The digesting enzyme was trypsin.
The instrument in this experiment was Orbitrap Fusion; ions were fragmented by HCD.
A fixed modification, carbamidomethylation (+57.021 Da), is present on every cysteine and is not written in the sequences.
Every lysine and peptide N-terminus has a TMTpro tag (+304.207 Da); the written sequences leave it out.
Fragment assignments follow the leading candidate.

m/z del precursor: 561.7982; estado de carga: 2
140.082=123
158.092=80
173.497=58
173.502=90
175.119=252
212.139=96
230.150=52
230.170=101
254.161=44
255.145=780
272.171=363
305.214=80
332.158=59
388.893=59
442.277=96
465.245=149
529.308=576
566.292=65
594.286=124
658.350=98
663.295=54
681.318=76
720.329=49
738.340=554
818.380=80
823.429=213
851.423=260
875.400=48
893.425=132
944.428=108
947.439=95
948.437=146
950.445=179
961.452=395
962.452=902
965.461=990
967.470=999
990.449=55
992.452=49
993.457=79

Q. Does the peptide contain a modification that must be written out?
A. No reportable modification.

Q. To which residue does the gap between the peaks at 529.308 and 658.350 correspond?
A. The gap amounts to 129.042; the matching residue is glutamate (E) at residue mass 129.043.

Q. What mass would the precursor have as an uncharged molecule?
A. M = (m/z − 1.00728) × 2 = 1121.582 Da.

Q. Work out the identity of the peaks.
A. y1 at 175.119; y2 at 272.171; y4 at 442.277; y5 at 529.308; y6 at 658.350; b1 at 465.245; b2 at 594.286; b3 at 681.318; b4 at 738.340; b5 at 851.423; y1-NH3 at 158.092; y2-H2O at 254.161; y2-NH3 at 255.145; b4-H2O at 720.329; a2 at 566.292; a5 at 823.429; intact tag at 305.214

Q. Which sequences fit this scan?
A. CESGLPR 99%

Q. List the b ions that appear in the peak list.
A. b1, b2, b3, b4 and b5.